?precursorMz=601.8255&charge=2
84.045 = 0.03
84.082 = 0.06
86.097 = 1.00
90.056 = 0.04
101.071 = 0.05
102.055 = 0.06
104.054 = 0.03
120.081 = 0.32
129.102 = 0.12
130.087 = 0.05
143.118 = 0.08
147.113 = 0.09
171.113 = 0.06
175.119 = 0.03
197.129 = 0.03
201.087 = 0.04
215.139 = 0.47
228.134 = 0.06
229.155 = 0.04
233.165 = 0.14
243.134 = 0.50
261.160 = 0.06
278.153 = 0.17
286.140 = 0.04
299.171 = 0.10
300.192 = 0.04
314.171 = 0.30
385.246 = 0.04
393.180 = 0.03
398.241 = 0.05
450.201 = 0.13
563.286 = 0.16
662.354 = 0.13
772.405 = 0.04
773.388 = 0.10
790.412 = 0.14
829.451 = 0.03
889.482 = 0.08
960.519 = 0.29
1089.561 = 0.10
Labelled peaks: y1 +K 147.113 | y2 +M 278.153 | y3 +D 393.180 | y4 +G 450.201 | y5 +L 563.286 | y6 +V 662.354 | y7 +Q 790.412 | y8 +V 889.482 | y9 +A 960.519 | y10 +E 1089.561 | b2 +IE 243.134 | b3 +A 314.171 | y1-H2O 129.102 | y1-NH3 130.087 | y7-H2O 772.405 | y7-NH3 773.388 | a2 215.139 | int(AV-CO) 143.118 | int(AV) 171.113 | int(EA) 201.087 | int(VQ) 228.134 | int(LGD) 286.140 | int(AVQ) 299.171 | int(AVQV) 398.241 | immonium E-H2O 84.045 | immonium K-NH3 84.082 | immonium L/I 86.097 | immonium Q 101.071 | immonium E 102.055 | immonium M 104.054
Candidate: IEAVQVLGDMK - 99%
Elemental formula: C52H91N13O17S; Error: -1.0 ppm; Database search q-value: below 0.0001; Protein match: PBS lyase HEAT-like repeat protein (MXAN_1397, Q1DCG9); Species: Myxococcus xanthus

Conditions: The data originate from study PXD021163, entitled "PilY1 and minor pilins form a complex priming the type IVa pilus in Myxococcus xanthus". Sample: Myxococcus xanthus DK 1622. Conditions of this sample: strain: DK1622 derivative. The peptides result from digestion with trypsin. The instrument was Q Exactive.